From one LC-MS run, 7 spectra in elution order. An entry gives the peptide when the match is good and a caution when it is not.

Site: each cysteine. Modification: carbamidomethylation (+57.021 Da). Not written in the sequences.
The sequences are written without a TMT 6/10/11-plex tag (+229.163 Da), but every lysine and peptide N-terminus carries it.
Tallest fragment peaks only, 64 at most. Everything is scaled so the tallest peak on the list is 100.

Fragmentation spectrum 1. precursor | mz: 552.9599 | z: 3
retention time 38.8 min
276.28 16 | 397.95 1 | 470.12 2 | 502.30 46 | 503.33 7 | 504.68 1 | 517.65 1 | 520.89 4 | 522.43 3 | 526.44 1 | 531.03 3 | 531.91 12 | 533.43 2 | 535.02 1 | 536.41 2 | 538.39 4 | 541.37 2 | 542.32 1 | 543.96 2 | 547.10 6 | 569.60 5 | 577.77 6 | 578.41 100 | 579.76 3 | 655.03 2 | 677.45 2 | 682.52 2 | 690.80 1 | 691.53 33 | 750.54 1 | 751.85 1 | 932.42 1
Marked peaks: 276.28 is y2, 502.30 is y4, 533.43 is b2, 520.89 is b7++, 578.41 is b8++, 691.53 is b10++, 569.60 is b8-H2O++, 547.10 is precursor-H2O+++, 503.33 is y4 isotope
Peptide: FRPTAHTDPETR
Confidence: 0.60
Alternative assignments: anything else (0.40)
Measured neutral mass: 1655.858 Da

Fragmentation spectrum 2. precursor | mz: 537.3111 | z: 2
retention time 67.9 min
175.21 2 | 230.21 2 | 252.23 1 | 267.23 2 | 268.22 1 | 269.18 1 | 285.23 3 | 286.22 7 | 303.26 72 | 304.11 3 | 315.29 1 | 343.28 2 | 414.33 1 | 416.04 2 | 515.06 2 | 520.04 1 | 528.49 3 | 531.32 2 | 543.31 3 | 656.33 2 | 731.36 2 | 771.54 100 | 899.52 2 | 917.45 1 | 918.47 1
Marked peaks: 175.21 is y1, 303.26 is y2, 531.32 is y4, 731.36 is y6, 343.28 is b1, 414.33 is b2, 543.31 is b3, 656.33 is b4, 771.54 is b5, 899.52 is b6, 285.23 is y2-H2O, 286.22 is y2-NH3, 315.29 is a1, 528.49 is precursor-H2O++
Peptide: IAELDQR
Confidence: 0.90
Chemical formula: C43[13C]4H81N12[15N]O15; Calculated monoisotopic mass: 1072.6080 Da; Matched intensity: 92%; Cleavages seen: 6 of 6; Taxon: Paratrimastix pyriformis; Measured neutral mass: 1072.608 Da

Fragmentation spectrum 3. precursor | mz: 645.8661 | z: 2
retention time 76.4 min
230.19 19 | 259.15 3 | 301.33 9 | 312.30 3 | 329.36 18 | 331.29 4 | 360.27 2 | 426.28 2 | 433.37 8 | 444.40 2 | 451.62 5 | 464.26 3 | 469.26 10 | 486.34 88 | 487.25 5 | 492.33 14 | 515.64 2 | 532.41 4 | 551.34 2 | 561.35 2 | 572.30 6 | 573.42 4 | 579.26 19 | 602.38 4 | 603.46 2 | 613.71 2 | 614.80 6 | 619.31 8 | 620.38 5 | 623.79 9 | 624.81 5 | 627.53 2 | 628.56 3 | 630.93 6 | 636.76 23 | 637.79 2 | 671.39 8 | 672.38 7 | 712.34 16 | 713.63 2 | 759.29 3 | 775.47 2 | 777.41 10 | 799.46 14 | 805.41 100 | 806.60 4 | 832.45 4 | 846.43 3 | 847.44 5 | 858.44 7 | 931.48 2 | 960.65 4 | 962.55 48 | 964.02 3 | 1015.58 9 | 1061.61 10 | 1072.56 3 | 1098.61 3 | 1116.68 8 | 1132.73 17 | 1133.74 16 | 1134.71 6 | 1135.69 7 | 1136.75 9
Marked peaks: 486.34 is y4, 712.34 is y6, 799.46 is y7, 962.55 is y8, 329.36 is b1, 492.33 is b2, 579.26 is b3, 805.41 is b5, 1015.58 is b7, 1116.68 is b8, 259.15 is y2-NH3, 469.26 is y4-NH3, 561.35 is b3-H2O, 1098.61 is b8-H2O, 301.33 is a1, 464.26 is a2, 551.34 is a3, 777.41 is a5, 636.76 is precursor-H2O++, 487.25 is y4 isotope, 806.60 is b5 isotope
Peptide: VYSPEPLTR
Confidence: 0.95
Chemical formula: C56[13C]4H96N13[15N]O17; Calculated monoisotopic mass: 1289.7182 Da; Matched intensity: 64%; Cleavages seen: 6 of 8; Taxon: Paratrimastix pyriformis; Measured neutral mass: 1289.718 Da

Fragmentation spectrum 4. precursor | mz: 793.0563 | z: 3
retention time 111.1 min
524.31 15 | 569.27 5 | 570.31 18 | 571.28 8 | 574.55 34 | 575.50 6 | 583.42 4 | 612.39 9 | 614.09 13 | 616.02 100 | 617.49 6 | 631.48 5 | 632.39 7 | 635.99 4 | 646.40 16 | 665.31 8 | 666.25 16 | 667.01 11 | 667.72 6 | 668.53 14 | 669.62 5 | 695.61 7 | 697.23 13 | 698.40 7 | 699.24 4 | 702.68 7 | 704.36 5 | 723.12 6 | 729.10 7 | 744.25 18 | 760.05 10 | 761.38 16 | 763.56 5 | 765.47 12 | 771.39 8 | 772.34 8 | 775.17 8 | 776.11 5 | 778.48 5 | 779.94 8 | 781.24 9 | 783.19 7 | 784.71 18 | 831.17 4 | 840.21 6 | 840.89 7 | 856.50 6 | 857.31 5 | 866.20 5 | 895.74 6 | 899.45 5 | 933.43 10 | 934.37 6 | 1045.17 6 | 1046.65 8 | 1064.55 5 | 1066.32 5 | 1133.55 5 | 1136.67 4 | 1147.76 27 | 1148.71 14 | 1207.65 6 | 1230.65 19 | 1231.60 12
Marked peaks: 665.31 is y5, 1133.55 is y10, 1230.65 is y11, 616.02 is y11++, 666.25 is y12++, 723.12 is y13++, 933.43 is b7, 1046.65 is b8, 1147.76 is b9, 574.55 is b9++, 614.09 is b10-H2O++, 934.37 is b7 isotope, 1148.71 is b9 isotope, 1231.60 is y11 isotope
Peptide: TGPSDFVITPPAGQDPDYDR
Confidence: 0.75
Alternative assignments: anything else (0.25)
Measured neutral mass: 2376.147 Da

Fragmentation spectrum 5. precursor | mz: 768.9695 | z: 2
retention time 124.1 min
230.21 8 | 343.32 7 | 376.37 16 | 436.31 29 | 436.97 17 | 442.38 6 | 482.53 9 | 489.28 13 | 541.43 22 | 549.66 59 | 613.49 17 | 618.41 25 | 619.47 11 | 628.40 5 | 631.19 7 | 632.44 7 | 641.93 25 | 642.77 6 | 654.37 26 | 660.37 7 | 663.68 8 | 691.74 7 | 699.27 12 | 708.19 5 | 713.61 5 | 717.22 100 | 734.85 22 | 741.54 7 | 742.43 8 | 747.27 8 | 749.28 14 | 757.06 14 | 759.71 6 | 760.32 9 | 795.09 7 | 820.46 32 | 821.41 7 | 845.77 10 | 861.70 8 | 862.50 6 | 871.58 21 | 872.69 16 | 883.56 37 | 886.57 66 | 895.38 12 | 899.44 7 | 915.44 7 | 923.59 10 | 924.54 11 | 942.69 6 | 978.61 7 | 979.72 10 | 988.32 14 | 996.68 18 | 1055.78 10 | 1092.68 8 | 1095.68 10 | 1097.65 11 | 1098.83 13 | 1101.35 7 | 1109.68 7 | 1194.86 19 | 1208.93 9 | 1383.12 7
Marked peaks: no assignments
Peptide: unknown
Measured neutral mass: 1535.924 Da

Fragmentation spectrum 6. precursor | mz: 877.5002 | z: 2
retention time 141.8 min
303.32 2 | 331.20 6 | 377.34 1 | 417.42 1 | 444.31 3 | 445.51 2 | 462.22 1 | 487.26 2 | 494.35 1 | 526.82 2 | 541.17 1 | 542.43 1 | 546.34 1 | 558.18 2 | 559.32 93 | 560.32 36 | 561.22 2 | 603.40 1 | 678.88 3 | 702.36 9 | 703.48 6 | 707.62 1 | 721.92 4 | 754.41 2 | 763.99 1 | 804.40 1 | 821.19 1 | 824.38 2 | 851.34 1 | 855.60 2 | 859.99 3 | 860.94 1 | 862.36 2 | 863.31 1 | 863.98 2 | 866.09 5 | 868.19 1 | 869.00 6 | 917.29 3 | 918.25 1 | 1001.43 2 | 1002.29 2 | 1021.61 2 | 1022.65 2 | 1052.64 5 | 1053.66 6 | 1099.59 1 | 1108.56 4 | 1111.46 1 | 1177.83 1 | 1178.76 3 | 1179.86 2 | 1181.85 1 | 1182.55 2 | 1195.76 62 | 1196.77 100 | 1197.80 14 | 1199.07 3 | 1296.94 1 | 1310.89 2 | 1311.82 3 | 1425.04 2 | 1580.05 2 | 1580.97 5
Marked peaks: 702.36 is y6, 1195.76 is y11, 331.20 is b1, 444.31 is b2, 559.32 is b3, 1052.64 is b8, 1580.05 is b13, 1178.76 is y11-NH3, 303.32 is a1, 560.32 is b3 isotope, 1179.86 is y11-NH3 isotope
Peptide: TIDPPALDVLLSDR
Confidence: 0.95
Chemical formula: C75[13C]4H133N18[15N]O25; Calculated monoisotopic mass: 1752.9825 Da; Matched intensity: 50%; Cleavages seen: 5 of 13; Taxon: Paratrimastix pyriformis; Measured neutral mass: 1752.986 Da

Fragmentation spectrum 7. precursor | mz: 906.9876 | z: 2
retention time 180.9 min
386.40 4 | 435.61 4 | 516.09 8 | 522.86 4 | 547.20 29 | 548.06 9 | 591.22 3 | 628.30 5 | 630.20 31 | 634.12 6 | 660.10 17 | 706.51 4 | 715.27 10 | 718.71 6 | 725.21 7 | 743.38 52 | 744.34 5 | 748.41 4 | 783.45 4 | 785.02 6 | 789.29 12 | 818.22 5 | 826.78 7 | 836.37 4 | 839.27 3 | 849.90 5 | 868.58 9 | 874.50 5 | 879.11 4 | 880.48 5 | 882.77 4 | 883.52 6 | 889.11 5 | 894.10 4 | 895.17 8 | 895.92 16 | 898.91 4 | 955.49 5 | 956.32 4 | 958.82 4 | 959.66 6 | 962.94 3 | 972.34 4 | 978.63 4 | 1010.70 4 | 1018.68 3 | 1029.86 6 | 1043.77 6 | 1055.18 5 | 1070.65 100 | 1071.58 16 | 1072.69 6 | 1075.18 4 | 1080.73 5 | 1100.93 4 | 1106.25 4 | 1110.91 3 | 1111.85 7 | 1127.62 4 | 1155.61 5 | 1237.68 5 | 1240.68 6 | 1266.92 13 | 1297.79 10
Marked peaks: no assignments
Peptide: none found
Measured neutral mass: 1811.961 Da

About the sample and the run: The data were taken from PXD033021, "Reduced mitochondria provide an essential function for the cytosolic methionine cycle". The analysed material came from Paratrimastix pyriformis. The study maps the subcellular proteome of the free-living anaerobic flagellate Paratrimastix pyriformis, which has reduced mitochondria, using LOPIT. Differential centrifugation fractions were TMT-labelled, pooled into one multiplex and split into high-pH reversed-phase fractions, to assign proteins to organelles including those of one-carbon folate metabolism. Experimental condition: material: cells; tmt channels: differential centrifugation subcellular fractions (LOPIT). For digestion, trypsin was used. The fragmentation method was CID, and the measurements were made on Orbitrap Fusion. Fragment m/z values are accurate only to about 0.5.